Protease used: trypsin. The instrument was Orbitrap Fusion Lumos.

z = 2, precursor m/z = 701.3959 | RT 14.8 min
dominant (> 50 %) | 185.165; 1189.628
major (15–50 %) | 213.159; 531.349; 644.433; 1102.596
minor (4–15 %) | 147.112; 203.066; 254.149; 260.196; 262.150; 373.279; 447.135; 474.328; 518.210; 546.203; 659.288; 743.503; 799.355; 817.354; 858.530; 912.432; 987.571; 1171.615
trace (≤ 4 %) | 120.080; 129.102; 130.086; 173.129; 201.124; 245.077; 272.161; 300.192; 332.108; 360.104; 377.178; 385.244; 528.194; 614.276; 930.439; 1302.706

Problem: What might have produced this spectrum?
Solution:
- VISDEDVLGTLLK, very strong, 99%

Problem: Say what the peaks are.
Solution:
m/z 129.102: y1-H2O+
m/z 130.086: y1-NH3+
m/z 147.112: y1+
m/z 173.129: int. IS-CO
m/z 185.165: a2+
m/z 201.124: int. IS
m/z 203.066: int. SD
m/z 213.159: b2+
m/z 245.077: int. DE
m/z 254.149: int. LGT-H2O
m/z 260.196: y2+
m/z 272.161: int. LGT
m/z 300.192: b3+
m/z 332.108: int. SDE
m/z 360.104: int. DED
m/z 373.279: y3+
m/z 385.244: int. LGTL
m/z 447.135: int. SDED
m/z 474.328: y4+
m/z 531.349: y5+
m/z 644.433: y6+
m/z 659.288: b6+
m/z 743.503: y7+
m/z 858.530: y8+
m/z 987.571: y9+
m/z 1102.596: y10+
m/z 1171.615: y11-H2O+
m/z 1189.628: y11+
m/z 1302.706: y12+

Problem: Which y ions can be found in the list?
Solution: y1, y2, y3, y4, y5, y6, y7, y8, y9, y10, y11 and y12.